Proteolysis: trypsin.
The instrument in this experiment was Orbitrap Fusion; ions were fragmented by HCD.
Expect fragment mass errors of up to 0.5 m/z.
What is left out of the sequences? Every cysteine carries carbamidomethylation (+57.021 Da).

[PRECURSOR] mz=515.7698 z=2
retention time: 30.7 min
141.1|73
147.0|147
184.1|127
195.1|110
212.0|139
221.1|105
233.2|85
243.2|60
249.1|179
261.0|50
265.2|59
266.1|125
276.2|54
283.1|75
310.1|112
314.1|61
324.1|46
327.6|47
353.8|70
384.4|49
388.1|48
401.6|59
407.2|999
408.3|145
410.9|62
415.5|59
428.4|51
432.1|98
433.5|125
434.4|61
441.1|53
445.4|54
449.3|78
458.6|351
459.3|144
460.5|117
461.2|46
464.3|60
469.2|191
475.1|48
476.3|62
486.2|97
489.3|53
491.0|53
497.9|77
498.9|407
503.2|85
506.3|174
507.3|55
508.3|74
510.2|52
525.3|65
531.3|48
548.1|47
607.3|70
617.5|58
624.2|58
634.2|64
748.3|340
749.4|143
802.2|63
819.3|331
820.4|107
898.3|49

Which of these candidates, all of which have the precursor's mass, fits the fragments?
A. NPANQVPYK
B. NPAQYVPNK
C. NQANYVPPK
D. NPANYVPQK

Answer: A
Looking at matched b and y ions, we get 12 for A, 8 for B, 6 for C and 7 for D.

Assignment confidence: firm, 99%
What each peak is:
y1 147.0
y2 310.1
y3 407.2
y4 506.3
y5 634.2
y6 748.3
y7 819.3
y8(2+) 458.6
b2 212.0
b3 283.1
b5 525.3
b6 624.2
y4-NH3 489.3
b2-NH3 195.1
b3-H2O 265.2
b3-NH3 266.1
b6-NH3 607.3
a2 184.1
y3+i 408.3
y6+i 749.4
y7+i 820.4